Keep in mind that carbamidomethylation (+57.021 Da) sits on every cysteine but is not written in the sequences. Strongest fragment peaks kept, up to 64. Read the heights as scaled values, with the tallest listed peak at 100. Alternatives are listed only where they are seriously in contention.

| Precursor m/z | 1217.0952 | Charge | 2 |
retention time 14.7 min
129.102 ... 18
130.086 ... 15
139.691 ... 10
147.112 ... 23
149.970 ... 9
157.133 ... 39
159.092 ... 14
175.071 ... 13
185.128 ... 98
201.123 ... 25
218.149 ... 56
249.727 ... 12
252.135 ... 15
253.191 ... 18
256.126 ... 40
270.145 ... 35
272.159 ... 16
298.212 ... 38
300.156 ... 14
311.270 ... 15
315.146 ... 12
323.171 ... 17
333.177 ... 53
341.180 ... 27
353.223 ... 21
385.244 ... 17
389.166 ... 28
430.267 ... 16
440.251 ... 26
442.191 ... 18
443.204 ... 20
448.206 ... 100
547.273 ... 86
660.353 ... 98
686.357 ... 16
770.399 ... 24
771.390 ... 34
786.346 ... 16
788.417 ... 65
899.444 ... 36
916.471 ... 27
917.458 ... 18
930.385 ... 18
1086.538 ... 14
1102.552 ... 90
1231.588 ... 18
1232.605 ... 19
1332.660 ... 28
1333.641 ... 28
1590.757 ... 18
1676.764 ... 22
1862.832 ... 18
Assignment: LALSSVDASEQTEWQQLVDDAK
Confidence: firm
Competing matches: none
Error: +2.1 ppm
Share of listed intensity explained: 72%
Bonds covered: 16 of 21
Annotation:
mz,ion
129.102,y_1-H2O+
130.086,y_1-NH3+
147.112,y_1+
157.133,a_2+
159.092,Imm-W
175.071,internal SS
185.128,b_2+
201.123,y_2-NH3+
218.149,y_2+
272.159,internal ALS
298.212,b_3+
315.146,internal WQ
333.177,y_3+
385.244,b_4+
389.166,internal SSVD
443.204,internal WQQ
448.206,y_4+
547.273,y_5+
660.353,y_6+
770.399,y_7-H2O+
771.390,y_7-NH3+
788.417,y_7+
899.444,y_8-NH3+
916.471,y_8+
1102.552,y_9+
1231.588,y_10+
1332.660,y_11+
1676.764,y_14+
1862.832,y_16+

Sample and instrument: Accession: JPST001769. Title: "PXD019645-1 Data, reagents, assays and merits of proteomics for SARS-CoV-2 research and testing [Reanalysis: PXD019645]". The sample was digested using trypsin. For these measurements the instrument was Orbitrap Fusion Lumos.